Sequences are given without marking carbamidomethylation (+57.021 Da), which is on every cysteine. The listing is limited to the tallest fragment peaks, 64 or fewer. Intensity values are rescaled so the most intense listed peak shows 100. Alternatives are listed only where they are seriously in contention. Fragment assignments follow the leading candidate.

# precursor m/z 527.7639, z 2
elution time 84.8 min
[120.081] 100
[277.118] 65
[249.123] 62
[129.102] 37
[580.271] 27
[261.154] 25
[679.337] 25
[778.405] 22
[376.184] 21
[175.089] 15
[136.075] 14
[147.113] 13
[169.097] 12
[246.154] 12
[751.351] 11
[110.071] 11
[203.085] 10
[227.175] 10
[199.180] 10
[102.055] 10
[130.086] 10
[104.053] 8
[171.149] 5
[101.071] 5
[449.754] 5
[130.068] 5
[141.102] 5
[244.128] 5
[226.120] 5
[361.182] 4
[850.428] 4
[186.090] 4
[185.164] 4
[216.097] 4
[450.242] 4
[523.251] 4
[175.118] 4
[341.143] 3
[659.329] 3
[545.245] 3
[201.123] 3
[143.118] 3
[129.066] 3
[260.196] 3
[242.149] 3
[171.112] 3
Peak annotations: 147.113 (y1), 261.154 (y2), 523.251 (y4), 580.271 (y5), 778.405 (y7), 277.118 (b2), 376.184 (b3), 679.337 (b6), 129.102 (y1-H2O), 130.086 (y1-NH3), 244.128 (y2-NH3), 249.123 (a2), 102.055 (E immonium), 120.081 (F immonium)
Top candidate: FEVVGFDNK (99%)
Modifications: none
Chemical formula: C49H71N11O15
Monoisotopic mass: 1053.5131 Da
Cleavages seen: 7 of 8
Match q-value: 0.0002
Precursor neutral mass: 1053.513 Da

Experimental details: Enzyme: trypsin. Acquired on Q Exactive HF with HCD.